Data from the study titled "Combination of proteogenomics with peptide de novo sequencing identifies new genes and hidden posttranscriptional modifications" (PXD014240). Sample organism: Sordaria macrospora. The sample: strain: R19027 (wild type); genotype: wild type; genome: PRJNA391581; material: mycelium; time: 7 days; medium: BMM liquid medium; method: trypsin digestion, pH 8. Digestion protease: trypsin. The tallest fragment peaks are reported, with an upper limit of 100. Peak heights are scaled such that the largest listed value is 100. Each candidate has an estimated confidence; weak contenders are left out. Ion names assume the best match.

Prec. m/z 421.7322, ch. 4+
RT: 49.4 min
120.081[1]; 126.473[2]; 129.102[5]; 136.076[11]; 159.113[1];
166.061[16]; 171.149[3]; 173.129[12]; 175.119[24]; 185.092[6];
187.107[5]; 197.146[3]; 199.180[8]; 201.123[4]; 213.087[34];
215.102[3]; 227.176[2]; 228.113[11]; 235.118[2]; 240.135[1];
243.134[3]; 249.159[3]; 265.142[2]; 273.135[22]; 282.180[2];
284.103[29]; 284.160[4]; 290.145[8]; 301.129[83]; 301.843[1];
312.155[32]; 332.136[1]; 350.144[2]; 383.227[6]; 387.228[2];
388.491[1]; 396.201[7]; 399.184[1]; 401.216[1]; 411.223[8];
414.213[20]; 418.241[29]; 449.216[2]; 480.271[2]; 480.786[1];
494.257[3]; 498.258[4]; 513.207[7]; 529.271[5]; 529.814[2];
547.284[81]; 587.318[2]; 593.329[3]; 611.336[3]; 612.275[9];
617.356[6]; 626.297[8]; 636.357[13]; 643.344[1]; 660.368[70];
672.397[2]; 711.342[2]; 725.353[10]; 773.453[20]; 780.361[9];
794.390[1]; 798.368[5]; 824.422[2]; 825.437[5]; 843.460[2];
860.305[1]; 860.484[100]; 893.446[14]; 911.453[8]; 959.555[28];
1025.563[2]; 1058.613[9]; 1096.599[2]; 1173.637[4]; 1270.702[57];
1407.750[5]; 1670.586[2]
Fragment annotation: Y immonium at 136.076, int(VS-CO) at 159.113, int(SL-CO) at 173.129, y1 at 175.119, int(PD-CO) at 185.092, int(VS) at 187.107, int(LI-CO) at 199.180, int(SL) at 201.123, int(PD) at 213.087, int(DV) at 215.102, int(LI) at 227.176, int(HP) at 235.118, int(IE) at 243.134, a2 at 249.159, y4-H2O^2 at 265.142, int(YH-CO) at 273.135, y2 at 290.145, int(YH) at 301.129, int(PDV) at 312.155, int(HPD) at 350.144, y6^2 at 387.228, b3-H2O at 396.201, y3-NH3 at 401.216, int(PDVV) at 411.223, b3 at 414.213, y3 at 418.241, int(HPDV) at 449.216, y8^2 at 480.271, int(PDVVS) at 498.258, int(YHPD) at 513.207, y4-H2O at 529.271, y9^2 at 529.814, y4 at 547.284, y10^2 at 587.318, int(PDVVSL) at 611.336, b5 at 626.297, y5-NH3 at 643.344, y5 at 660.368, b6 at 725.353, y6 at 773.453, b7 at 824.422, y7-NH3 at 843.460, y7 at 860.484, b8-H2O at 893.446, b8 at 911.453, y8 at 959.555, y9 at 1058.613, y10 at 1173.637, y11 at 1270.702, y12 at 1407.750
First choice: LYHPDVVSLIEKDR
Estimated probability: 99%
Formula: C76H122N20O23
Calculated mass: 1682.8992 Da
Error: +0.3 ppm
Matched intensity: 84%
Cleavages seen: 12 of 13
Taxon: Sordaria macrospora
Neutral mass: 1682.900 Da
Stretches of unproven order: L1-Y2